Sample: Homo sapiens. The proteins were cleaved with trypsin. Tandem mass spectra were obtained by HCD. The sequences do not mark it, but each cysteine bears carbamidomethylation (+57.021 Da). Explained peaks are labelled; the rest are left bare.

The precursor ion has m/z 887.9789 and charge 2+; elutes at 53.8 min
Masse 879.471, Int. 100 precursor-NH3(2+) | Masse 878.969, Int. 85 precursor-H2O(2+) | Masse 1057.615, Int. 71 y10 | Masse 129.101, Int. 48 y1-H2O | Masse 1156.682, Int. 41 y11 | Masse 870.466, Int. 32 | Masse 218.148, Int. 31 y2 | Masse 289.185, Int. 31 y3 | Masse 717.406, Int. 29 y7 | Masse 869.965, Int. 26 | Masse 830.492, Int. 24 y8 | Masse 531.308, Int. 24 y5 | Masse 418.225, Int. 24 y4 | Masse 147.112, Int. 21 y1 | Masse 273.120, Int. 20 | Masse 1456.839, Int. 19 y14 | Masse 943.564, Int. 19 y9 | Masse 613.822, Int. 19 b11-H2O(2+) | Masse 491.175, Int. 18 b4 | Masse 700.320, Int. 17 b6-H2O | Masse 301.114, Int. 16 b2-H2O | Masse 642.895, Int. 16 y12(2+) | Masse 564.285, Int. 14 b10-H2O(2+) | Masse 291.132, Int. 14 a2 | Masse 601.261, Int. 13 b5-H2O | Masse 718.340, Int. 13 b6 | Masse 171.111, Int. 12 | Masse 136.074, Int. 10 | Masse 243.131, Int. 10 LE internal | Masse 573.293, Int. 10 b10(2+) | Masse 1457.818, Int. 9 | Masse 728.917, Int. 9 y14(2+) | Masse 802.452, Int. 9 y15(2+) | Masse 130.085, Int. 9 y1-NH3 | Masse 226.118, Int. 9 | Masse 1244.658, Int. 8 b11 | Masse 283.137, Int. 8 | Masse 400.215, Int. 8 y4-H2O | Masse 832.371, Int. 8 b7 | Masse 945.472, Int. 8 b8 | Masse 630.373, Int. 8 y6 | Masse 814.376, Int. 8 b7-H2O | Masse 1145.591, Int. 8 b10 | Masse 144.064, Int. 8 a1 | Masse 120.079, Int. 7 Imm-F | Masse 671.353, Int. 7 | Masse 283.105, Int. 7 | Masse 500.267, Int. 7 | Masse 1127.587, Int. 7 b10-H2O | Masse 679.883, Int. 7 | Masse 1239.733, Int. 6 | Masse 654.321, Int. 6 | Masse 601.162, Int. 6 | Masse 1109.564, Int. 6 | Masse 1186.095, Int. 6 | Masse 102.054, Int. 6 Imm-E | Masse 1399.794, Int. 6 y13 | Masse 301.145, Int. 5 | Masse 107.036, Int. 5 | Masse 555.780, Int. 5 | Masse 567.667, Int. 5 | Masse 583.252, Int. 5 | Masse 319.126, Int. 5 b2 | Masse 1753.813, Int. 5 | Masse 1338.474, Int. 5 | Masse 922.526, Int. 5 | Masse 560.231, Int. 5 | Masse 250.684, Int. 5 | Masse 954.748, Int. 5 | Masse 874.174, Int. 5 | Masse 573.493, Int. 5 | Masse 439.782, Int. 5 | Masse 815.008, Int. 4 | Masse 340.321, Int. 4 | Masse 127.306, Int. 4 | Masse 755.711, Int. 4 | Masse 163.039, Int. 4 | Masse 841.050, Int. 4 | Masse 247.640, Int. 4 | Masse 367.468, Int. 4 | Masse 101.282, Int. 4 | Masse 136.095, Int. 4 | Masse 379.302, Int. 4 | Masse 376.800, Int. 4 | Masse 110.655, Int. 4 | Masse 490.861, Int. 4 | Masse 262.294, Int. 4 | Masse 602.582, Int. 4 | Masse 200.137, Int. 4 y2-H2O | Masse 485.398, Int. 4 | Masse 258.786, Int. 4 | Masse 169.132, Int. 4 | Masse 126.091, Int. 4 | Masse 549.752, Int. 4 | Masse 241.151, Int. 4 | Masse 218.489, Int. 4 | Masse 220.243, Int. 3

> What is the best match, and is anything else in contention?
(+42.01)-EFGDKVNLLSVLEAAK
Assignment confidence: 0.99

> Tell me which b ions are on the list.
b2, b4, b6, b7, b8, b10 and b11.